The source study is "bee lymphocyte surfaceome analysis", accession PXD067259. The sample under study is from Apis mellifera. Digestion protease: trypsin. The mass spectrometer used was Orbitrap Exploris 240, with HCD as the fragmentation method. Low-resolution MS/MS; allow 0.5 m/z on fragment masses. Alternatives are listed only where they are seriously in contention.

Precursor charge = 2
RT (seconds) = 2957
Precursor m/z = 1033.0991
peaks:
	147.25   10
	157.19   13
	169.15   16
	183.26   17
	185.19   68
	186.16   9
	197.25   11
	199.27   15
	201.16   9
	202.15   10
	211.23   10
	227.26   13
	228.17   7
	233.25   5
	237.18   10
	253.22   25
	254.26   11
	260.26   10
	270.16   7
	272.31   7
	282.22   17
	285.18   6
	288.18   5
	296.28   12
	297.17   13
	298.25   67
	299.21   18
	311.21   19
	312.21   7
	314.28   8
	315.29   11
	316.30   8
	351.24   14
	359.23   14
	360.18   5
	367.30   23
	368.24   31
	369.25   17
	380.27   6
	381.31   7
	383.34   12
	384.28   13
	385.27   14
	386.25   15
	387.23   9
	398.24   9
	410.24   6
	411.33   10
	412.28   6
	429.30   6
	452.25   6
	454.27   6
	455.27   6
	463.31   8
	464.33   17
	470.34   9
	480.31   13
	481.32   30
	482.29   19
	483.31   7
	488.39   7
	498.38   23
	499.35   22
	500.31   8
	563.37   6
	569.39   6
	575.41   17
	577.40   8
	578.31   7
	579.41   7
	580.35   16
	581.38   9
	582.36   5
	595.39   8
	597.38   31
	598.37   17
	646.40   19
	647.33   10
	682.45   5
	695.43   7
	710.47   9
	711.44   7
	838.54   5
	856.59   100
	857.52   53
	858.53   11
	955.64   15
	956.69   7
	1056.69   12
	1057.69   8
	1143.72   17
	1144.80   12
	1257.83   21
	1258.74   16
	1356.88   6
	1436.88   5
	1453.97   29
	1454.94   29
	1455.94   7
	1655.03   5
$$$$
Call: IAIISNPVNSTVPIASEVLK, probability 99%
Mass error: +0.3 ppm
Matched intensity: 46%
Bond coverage: 17 of 19
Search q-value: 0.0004
From protein: Malate dehydrogenase (408950, A0A7M7R6T1)
Neutral mass: 2064.184 Da
Termini: one end was not made by the enzyme
Identified fragments: 147.25 -> y1, 157.19 -> a2, 185.19 -> b2, 260.26 -> y2, 270.16 -> a3, 298.25 -> b3, 359.23 -> y3, 383.34 -> a4, 411.33 -> b4, 470.34 -> a5 or y4-H2O, 480.31 -> b5-H2O, 488.39 -> y4, 498.38 -> b5, 563.37 -> y11-H2O 2+, 575.41 -> y5, 595.39 -> b6-NH3, 646.40 -> y6, 647.33 -> y6 M+1, 838.54 -> y8-H2O, 856.59 -> y8, 857.52 -> y8 M+1, 955.64 -> y9, 956.69 -> y9 M+1, 1056.69 -> y10, 1057.69 -> y10 M+1, 1143.72 -> y11, 1144.80 -> y11 M+1, 1257.83 -> y12, 1258.74 -> y12 M+1, 1356.88 -> y13, 1436.88 -> y14-NH3, 1453.97 -> y14, 1454.94 -> y14 M+1, 1655.03 -> y16